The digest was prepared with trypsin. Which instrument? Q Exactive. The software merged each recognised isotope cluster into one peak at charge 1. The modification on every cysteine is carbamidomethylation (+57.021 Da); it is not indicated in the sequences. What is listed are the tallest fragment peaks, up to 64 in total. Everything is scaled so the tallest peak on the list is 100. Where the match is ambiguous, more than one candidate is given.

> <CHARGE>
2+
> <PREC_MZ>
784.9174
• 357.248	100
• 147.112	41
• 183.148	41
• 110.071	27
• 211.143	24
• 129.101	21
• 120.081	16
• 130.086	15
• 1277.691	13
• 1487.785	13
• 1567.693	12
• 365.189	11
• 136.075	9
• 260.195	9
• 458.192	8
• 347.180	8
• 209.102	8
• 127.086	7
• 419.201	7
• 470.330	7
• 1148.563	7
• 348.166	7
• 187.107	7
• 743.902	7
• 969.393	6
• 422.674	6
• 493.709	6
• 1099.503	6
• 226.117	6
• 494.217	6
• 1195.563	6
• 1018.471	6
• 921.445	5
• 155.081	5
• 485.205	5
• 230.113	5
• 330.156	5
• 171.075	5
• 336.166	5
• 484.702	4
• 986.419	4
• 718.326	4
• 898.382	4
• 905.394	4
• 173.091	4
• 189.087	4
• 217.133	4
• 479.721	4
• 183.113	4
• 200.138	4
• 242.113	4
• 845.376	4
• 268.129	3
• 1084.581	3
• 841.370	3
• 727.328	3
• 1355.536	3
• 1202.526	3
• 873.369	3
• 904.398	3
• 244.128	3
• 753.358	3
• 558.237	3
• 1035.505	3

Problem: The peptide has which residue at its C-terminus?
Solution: Lysine [K].

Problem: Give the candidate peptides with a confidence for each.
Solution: QVHAM(+15.99)GGM(+15.99)AALIPIK
Assignment confidence: firm, 99%

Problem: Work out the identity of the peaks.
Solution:
110.071: immonium H
129.101: y1-H2O
130.086: y1-NH3
147.112: y1
183.148: int(IP-CO)
200.138: a2
209.102: int(HA)
211.143: int(IP)
260.195: y2
347.180: b3-H2O
348.166: b3-NH3
357.248: y3
365.189: b3
419.201: b4-NH3
422.674: b8++
458.192: b9++
470.330: y4
484.702: b10-H2O++
485.205: b10-H2O++ isotope
493.709: b10++
969.393: b10-NH3
986.419: b10
1035.505: b11-CH4SO
1099.503: b11
1195.563: b12-NH3
1277.691: y13-CH4SO

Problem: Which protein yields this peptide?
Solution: Malate synthase (DASC09_033180, A0AAV5QMI8, Saccharomycopsis crataegensis), residues 331 to 345.

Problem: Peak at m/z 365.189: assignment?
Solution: Assignment for m/z 365.189: b3, i.e. the first 3 residues (QVH), charge 1+.

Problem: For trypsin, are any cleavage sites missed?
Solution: None.